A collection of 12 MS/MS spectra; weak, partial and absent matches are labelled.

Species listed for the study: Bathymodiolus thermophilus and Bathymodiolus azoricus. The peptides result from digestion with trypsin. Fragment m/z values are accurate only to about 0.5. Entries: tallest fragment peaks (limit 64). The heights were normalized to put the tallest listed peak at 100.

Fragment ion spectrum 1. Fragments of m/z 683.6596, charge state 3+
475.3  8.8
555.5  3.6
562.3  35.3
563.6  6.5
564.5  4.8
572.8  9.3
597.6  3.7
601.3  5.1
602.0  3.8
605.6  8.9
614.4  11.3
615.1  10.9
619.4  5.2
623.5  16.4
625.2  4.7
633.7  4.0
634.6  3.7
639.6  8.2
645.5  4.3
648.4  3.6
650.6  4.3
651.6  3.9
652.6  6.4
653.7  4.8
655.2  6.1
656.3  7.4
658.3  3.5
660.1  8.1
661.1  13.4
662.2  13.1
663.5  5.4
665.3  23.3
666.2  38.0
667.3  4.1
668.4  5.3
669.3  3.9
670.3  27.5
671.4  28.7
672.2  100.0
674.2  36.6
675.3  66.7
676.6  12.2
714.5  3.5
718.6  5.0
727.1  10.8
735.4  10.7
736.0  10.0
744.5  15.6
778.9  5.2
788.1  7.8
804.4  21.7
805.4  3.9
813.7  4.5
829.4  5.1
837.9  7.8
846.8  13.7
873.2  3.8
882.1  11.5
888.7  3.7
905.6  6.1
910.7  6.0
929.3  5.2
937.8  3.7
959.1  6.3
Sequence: NN(+0.98)GATRVDSNNTELSSNVR
Confidence: 75%
Alternative assignments: N(+0.98)NGATRVDSNNTELSSNVR (prob. 15%)
Matched peaks under the best match: [(475.3, "y4"), (562.3, "y5"), (572.8, "b11^2"), (614.4, "b12-H2O^2"), (623.5, "b12^2"), (675.3, "y6"), (735.4, "b14-H2O^2"), (744.5, "b14^2"), (804.4, "y7"), (805.4, "y7 M+1"), (829.4, "b8"), (846.8, "y15^2"), (882.1, "y16^2"), (905.6, "y8")]

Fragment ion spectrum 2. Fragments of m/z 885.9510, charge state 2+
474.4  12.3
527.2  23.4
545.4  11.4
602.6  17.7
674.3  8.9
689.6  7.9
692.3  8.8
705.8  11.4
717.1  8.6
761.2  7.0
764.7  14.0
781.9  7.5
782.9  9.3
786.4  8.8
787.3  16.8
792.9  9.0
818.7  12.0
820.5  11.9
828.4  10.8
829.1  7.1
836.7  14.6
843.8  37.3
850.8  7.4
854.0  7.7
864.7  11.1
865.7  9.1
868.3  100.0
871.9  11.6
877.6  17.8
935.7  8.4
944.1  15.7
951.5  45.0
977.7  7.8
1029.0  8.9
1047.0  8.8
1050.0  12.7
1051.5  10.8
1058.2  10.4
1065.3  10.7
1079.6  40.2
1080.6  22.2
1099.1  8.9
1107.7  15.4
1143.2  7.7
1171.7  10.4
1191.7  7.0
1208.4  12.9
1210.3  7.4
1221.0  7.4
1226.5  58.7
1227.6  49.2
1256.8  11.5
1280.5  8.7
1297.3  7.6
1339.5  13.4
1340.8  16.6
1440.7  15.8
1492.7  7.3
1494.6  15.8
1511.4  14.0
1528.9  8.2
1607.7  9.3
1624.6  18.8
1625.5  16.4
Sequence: N(+0.98)QSTLFQDFSQTILK
Confidence: 75%
Alternative assignments: NQ(+0.98)STLFQDFSQTILK (prob. 15%)
Matched peaks under the best match: [(474.4, "y4"), (527.2, "b5-H2O"), (545.4, "b5"), (674.3, "b6-H2O"), (689.6, "y6"), (692.3, "b6"), (764.7, "y13^2"), (820.5, "b7"), (828.4, "y14^2"), (951.5, "y8"), (1065.3, "b9-NH3"), (1079.6, "y9"), (1080.6, "y9 M+1"), (1226.5, "y10"), (1227.6, "y10 M+1"), (1280.5, "b11-NH3"), (1297.3, "b11"), (1339.5, "y11"), (1440.7, "y12"), (1494.6, "b13-NH3"), (1607.7, "b14-NH3"), (1624.6, "b14"), (1625.5, "b14 M+1")]

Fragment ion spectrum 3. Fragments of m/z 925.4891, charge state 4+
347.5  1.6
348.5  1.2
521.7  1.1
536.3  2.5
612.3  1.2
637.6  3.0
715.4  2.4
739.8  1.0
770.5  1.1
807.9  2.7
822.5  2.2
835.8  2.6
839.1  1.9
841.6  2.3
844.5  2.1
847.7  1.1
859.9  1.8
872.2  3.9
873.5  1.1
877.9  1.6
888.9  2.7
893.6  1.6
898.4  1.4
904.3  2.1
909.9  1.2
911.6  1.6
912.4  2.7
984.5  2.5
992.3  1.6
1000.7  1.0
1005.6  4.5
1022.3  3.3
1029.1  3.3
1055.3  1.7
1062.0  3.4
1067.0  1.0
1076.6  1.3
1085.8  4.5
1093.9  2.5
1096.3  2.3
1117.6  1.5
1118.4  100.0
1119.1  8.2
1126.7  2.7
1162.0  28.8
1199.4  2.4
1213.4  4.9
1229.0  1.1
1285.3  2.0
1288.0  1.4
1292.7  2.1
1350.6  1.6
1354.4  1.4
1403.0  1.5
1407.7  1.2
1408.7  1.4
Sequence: NTMPAGIAGADDEKASGIELIITRPLGGAQLTANFGK isolated at M+1
Confidence: 80%
Alternative assignments: N(+0.98)TMPAGIAGADDEKASGIELIITRPLGGAQLTANFGK (prob. 10%)
Matched peaks under the best match: [(536.3, "y5"), (715.4, "y14^2"), (822.5, "y16^2"), (1062.0, "y32^3"), (1118.4, "y34^3"), (1162.0, "y35^3"), (1213.4, "b24^2"), (1292.7, "y25^2")]

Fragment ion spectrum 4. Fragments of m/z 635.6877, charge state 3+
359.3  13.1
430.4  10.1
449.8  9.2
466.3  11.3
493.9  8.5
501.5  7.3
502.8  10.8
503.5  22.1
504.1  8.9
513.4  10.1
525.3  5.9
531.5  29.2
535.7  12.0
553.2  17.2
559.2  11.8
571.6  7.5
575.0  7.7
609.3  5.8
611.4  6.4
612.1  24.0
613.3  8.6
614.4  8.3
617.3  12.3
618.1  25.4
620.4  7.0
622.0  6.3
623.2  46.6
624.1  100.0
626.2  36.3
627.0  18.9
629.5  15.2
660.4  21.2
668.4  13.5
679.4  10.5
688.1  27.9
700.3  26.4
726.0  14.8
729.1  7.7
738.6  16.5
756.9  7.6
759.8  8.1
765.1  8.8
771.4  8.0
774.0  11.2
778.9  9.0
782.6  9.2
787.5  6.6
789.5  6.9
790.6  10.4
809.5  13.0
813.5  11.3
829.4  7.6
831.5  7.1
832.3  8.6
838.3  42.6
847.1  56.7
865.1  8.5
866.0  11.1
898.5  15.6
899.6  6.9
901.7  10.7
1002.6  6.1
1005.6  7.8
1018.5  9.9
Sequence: LVVEHPILTNEETAALR
Confidence: 80%
Alternative assignments: LVIDHPILTNEETAALR (prob. 5%)
Matched peaks under the best match: [(359.3, "y3"), (430.4, "y4"), (502.8, "y9^2"), (513.4, "y5-H2O"), (531.5, "y5"), (623.2, "b11^2"), (660.4, "y6"), (688.1, "b12^2"), (738.6, "b13^2"), (765.1, "b14-H2O^2"), (774.0, "b14^2"), (789.5, "y7"), (809.5, "b15^2"), (838.3, "y15-H2O^2"), (847.1, "y15^2"), (866.0, "b16^2"), (901.7, "b8"), (1002.6, "b9")]

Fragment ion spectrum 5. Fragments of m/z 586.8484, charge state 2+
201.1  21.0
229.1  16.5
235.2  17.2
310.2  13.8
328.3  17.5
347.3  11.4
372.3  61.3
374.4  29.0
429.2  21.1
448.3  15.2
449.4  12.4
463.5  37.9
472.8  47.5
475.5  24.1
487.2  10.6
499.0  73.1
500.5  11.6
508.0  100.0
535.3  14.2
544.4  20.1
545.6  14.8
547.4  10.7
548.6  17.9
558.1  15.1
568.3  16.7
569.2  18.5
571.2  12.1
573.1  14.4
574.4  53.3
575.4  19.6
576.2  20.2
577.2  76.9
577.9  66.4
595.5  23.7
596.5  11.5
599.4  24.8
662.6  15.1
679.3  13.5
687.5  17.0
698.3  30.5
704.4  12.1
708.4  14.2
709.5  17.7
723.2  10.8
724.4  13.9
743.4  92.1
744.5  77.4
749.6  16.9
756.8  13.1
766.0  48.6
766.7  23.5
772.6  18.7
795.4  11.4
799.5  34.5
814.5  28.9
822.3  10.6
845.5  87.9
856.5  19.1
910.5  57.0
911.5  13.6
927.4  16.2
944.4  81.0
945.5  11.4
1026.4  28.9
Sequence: EVVTGIVTGAVK
Confidence: 75%
Alternative assignments: DIVTGIVTGAVK (prob. 15%)
Matched peaks under the best match: [(201.1, "a2"), (229.1, "b2"), (310.2, "b3-H2O"), (328.3, "b3"), (374.4, "y4"), (429.2, "b4"), (472.8, "y10^2"), (475.5, "y5"), (574.4, "y6"), (575.4, "y6 M+1"), (577.9, "parent-H2O^2"), (599.4, "b6"), (687.5, "y7"), (698.3, "b7"), (799.5, "b8"), (845.5, "y9"), (856.5, "b9"), (944.4, "y10"), (945.5, "y10 M+1")]

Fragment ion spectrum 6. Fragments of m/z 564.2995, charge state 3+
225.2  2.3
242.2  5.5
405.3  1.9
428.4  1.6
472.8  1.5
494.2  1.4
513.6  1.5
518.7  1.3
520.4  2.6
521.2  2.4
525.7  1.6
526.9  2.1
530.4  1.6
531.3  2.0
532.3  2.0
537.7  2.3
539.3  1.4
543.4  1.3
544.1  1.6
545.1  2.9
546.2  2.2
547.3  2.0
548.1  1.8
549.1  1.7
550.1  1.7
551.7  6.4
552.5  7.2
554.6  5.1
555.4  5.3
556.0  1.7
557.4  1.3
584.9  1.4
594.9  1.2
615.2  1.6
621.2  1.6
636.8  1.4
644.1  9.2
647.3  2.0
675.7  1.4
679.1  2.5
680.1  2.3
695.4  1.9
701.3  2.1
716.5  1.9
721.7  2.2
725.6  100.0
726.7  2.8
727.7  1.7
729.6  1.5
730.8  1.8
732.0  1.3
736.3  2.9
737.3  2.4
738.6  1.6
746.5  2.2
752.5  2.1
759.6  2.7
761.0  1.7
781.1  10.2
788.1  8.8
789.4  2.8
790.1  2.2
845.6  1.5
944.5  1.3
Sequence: IQYGN(+0.98)GIVVVHSFEK
Confidence: 95%
Alternative assignments: none
Matched peaks: [(225.2, "b2-NH3"), (242.2, "b2"), (644.1, "y12^2"), (647.3, "y5"), (725.6, "y13^2"), (746.5, "y6"), (789.4, "y14^2")]

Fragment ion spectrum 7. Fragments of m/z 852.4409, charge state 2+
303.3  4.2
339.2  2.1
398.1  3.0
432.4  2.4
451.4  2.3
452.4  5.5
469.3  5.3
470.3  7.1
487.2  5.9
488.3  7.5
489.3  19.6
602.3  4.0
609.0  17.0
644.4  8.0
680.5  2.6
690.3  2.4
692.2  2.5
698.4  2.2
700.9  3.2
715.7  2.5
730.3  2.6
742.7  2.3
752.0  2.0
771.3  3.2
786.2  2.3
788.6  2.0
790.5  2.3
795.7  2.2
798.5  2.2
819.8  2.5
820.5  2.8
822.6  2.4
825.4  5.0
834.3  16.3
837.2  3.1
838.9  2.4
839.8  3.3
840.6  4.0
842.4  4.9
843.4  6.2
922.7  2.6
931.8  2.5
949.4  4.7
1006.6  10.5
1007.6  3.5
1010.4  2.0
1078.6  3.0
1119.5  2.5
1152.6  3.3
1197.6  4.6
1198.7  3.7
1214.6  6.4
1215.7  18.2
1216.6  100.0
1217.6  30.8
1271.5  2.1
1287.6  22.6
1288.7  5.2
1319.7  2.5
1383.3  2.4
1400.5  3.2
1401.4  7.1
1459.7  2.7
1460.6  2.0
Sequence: N(+0.98)STLAPLGSM(+15.99)LIGEGAR
Confidence: 55%
Alternative assignments: NSTLAPLGSM(+15.99)LIGEGAR isolated at M+1 (prob. 35%)
Matched peaks under the best match: [(303.3, "y3"), (470.3, "b5-H2O"), (488.3, "b5"), (489.3, "y5"), (602.3, "y6"), (609.0, "y12^2"), (644.4, "y13^2"), (680.5, "b7-H2O"), (700.9, "y14^2"), (825.4, "b9-NH3"), (842.4, "b9"), (949.4, "y9"), (1006.6, "y10"), (1007.6, "y10 M+1"), (1119.5, "y11"), (1197.6, "b12-H2O"), (1215.7, "b12"), (1216.6, "y12"), (1217.6, "y12 M+1"), (1287.6, "y13"), (1288.7, "y13 M+1")]

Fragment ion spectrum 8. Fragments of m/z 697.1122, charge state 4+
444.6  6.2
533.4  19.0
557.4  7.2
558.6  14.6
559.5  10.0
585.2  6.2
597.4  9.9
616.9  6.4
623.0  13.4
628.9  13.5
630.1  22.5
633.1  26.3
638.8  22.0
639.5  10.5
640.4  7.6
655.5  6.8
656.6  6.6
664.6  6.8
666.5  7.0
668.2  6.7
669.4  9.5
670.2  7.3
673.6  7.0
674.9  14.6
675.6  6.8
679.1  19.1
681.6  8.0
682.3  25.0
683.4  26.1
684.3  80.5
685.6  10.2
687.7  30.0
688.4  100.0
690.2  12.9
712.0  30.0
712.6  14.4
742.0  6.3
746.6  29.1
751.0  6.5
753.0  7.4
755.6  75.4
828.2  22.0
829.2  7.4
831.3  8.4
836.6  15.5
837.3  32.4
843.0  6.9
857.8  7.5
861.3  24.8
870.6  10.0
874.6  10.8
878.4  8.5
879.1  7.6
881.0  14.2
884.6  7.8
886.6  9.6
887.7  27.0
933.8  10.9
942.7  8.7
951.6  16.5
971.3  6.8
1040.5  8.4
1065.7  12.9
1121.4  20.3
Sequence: KMPEVVSIQTYSGTAKPFDFN(+0.98)GLVR
Confidence: 90%
Alternative assignments: none
Matched peaks: [(533.4, "y9^2"), (558.6, "y15^3"), (585.2, "b5"), (597.4, "y10^2"), (633.1, "y11^2"), (638.8, "b11^2"), (682.3, "b12^2"), (683.4, "y12^2"), (684.3, "b6"), (688.4, "y6-H2O"), (712.0, "y13^2"), (755.6, "y14^2"), (837.3, "y15^2"), (861.3, "b16^2"), (884.6, "b8"), (887.7, "y16^2"), (951.6, "y17^2"), (1040.5, "b19^2"), (1065.7, "y9")]

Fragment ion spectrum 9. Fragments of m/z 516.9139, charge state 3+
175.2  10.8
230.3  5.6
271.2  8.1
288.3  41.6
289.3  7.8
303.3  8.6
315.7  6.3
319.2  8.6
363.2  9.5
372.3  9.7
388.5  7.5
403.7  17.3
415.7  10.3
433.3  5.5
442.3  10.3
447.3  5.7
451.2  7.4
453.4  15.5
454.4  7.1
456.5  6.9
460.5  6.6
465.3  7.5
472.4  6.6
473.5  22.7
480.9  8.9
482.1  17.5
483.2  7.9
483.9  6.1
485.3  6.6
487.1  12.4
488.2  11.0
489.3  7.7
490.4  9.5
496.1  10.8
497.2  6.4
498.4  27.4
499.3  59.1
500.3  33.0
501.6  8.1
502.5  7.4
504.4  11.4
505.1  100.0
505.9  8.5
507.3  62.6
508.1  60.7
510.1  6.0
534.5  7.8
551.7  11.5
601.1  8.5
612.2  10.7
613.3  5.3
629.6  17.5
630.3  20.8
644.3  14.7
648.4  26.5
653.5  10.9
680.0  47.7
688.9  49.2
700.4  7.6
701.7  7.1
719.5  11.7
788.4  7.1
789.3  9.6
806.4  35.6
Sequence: ATASGGNALSANSQN(+0.98)GK
Confidence: 95%
Alternative assignments: none
Matched peaks: [(319.2, "y3"), (372.3, "b9^2"), (403.7, "y8^2"), (415.7, "b10^2"), (442.3, "b11-H2O^2"), (447.3, "y4"), (460.5, "y9^2"), (496.1, "y10^2"), (499.3, "b12-H2O^2"), (534.5, "y5"), (551.7, "b13^2"), (630.3, "b8"), (648.4, "y6"), (653.5, "y14^2"), (688.9, "y15^2"), (719.5, "y7"), (806.4, "y8")]

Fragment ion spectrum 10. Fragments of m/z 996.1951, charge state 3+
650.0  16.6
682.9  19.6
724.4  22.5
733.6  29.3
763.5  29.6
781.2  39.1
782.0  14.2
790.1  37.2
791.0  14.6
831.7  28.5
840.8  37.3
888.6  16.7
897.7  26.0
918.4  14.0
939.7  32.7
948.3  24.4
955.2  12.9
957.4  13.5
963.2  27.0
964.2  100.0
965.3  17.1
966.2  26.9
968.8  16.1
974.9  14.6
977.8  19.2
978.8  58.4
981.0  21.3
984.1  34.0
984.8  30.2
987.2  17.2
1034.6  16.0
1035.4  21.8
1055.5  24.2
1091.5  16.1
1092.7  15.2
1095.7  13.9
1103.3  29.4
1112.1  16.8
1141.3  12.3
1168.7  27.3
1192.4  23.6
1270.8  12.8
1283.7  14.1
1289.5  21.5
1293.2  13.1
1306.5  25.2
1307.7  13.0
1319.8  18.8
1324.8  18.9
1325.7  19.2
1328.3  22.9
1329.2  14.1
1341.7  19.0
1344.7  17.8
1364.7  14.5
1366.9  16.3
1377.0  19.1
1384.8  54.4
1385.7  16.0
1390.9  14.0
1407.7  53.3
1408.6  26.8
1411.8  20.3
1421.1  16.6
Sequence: LGQM(+15.99)QMNVHPLVTITNTDNVLTFAIAK isolated at M+1
Confidence: 70%
Alternative assignments: LGQMQM(+15.99)NVHPLVTITNTDNVLTFAIAK isolated at M+1 (prob. 25%)
Matched peaks under the best match: [(682.9, "b12^2"), (733.6, "b13^2"), (763.5, "y7"), (790.1, "b14^2"), (840.8, "b15^2"), (897.7, "b16^2"), (918.4, "b8"), (966.2, "y18^2"), (1034.6, "y19^2"), (1055.5, "b9"), (1091.5, "y10"), (1112.1, "b20^2"), (1141.3, "y21^2"), (1168.7, "b21^2"), (1192.4, "y11"), (1270.8, "y23^2"), (1306.5, "y12"), (1307.7, "y12 M+1"), (1328.3, "b24^2"), (1364.7, "b12"), (1384.8, "b25^2"), (1407.7, "y13"), (1408.6, "y13 M+1")]

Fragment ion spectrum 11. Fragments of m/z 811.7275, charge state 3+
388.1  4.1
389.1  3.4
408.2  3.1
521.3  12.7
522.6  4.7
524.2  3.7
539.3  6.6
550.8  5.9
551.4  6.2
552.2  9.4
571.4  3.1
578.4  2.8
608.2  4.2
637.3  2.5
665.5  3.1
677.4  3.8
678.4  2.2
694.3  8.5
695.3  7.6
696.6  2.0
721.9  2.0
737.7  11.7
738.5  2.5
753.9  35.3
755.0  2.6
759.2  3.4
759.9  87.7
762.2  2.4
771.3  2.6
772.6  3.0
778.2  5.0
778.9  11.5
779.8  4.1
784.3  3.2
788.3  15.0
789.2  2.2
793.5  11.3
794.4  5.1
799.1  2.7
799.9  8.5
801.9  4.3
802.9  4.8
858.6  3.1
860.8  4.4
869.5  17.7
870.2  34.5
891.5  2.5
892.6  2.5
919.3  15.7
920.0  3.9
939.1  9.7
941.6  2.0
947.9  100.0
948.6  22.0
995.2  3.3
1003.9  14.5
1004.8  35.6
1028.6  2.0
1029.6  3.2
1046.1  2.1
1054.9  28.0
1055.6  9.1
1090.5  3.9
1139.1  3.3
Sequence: VGPATLGVYTSGDDAHSTN(+0.98)VNASAK
Confidence: 55%
Alternative assignments: VGPATLGVYTSGDDAHSTNVN(+0.98)ASAK (prob. 40%)
Matched peaks under the best match: [(408.2, "b5-H2O"), (521.3, "b6-H2O"), (539.3, "b6"), (552.2, "b12^2"), (578.4, "b7-H2O"), (608.2, "y12^2"), (677.4, "b8-H2O"), (678.4, "b8-H2O M+1"), (694.3, "y14^2"), (737.7, "y15^2"), (753.9, "y23-H2O^3"), (759.9, "y23^3"), (771.3, "b16^2"), (778.9, "y24^3"), (788.3, "y16^2 or y8-NH3"), (858.6, "b9"), (870.2, "y17^2"), (919.3, "y18^2"), (939.1, "y19-H2O^2"), (947.9, "y19^2"), (1004.8, "y20^2"), (1028.6, "b11-H2O"), (1054.9, "y21^2"), (1090.5, "y22^2"), (1139.1, "y23^2")]

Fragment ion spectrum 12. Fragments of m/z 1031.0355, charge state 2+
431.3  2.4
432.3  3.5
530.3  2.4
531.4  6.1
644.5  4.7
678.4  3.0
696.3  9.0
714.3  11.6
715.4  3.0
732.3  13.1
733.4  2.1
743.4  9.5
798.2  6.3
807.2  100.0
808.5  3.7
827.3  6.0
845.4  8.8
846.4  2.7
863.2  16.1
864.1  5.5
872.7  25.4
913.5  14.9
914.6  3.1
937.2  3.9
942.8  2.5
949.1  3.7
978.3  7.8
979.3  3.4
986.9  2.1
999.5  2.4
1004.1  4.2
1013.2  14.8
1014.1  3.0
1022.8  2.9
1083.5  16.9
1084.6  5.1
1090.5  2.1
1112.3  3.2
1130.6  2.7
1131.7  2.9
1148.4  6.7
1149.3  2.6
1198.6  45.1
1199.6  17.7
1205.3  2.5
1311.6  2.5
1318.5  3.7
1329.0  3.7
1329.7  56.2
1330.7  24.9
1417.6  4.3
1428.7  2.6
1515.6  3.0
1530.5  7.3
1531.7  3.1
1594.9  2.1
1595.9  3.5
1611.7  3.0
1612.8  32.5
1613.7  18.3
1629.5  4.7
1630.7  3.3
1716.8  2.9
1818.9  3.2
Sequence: STEMPSVMN(+0.98)GLGIVIVSTPK
Confidence: 99%
Alternative assignments: none
Matched peaks: [(714.3, "b7-H2O"), (715.4, "b7-H2O M+1"), (732.3, "b7"), (733.4, "b7 M+1"), (743.4, "y7"), (807.2, "y16^2"), (845.4, "b8-H2O"), (846.4, "b8-H2O M+1"), (863.2, "b8"), (864.1, "b8 M+1"), (872.7, "y17^2"), (913.5, "y9"), (914.6, "y9 M+1"), (978.3, "b9"), (979.3, "b9 M+1"), (1083.5, "y11"), (1084.6, "y11 M+1"), (1148.4, "b11"), (1149.3, "b11 M+1"), (1198.6, "y12"), (1199.6, "y12 M+1"), (1205.3, "b12"), (1311.6, "y13-H2O"), (1318.5, "b13"), (1329.7, "y13"), (1330.7, "y13 M+1"), (1417.6, "b14"), (1428.7, "y14"), (1530.5, "b15"), (1594.9, "y16-H2O"), (1611.7, "b16-H2O"), (1612.8, "y16"), (1613.7, "y16 M+1"), (1716.8, "b17")]